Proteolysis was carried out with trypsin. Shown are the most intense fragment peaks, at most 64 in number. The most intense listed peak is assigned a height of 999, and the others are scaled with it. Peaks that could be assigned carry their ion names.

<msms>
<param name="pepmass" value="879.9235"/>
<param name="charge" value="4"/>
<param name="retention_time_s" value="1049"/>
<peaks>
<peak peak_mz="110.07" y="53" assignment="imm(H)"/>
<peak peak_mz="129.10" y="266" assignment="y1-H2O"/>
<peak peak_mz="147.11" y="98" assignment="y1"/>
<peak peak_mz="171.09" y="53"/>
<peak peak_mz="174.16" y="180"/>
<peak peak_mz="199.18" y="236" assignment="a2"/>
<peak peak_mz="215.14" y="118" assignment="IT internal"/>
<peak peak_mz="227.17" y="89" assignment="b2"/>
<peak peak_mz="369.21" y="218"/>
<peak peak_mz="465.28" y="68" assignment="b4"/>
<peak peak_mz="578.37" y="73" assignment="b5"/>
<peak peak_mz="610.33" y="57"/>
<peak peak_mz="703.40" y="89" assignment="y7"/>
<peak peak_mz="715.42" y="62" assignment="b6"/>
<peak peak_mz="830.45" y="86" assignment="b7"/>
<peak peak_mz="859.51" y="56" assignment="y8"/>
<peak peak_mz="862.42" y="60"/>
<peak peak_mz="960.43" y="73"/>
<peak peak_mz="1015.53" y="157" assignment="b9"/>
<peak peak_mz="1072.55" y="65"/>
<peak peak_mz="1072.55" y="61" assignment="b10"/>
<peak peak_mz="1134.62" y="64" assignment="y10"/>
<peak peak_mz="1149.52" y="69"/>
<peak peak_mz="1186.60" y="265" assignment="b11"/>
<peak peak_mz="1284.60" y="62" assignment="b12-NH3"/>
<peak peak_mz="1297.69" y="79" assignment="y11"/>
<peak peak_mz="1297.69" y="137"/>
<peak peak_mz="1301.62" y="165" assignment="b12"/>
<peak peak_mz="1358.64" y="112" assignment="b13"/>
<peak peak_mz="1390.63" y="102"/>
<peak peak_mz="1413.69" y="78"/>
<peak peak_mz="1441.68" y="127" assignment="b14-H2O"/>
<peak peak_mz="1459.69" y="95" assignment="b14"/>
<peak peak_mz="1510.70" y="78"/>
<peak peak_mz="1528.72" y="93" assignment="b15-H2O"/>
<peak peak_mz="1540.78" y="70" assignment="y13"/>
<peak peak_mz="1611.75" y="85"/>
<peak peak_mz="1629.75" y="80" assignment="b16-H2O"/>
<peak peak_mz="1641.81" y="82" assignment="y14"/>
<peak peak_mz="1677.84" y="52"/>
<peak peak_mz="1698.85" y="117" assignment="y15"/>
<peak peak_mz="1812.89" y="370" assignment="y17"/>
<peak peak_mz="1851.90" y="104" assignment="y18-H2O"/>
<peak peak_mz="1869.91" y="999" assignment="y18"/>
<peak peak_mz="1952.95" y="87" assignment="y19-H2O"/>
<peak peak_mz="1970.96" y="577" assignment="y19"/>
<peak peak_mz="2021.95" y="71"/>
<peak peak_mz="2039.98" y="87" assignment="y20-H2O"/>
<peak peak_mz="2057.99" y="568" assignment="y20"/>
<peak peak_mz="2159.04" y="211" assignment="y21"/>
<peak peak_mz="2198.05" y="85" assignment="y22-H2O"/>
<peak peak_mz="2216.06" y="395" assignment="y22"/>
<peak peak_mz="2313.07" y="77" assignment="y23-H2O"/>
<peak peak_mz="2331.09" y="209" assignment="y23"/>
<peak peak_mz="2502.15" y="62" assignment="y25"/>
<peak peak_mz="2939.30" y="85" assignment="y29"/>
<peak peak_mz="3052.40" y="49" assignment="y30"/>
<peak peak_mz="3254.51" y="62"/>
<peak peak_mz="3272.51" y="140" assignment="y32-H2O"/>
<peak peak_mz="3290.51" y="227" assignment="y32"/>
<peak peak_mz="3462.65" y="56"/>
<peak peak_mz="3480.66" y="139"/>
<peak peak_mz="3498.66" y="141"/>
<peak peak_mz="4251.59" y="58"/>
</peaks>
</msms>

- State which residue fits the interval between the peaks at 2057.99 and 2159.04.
  The spacing of 101.05 matches threonine (T), whose residue mass is 101.05.

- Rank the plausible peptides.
  LITHIHDGQGNDGTSTGGGGTQDYFQRPTSGTLK
Conf.: high

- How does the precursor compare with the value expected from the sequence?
  The computed m/z is 879.9239; the error is therefore -0.5 ppm.

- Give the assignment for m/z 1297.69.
  The signal at m/z 1297.69 is annotated y11: the last 11 residues (YFQRPTSGTLK), charge 1+.

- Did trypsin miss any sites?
  None were missed.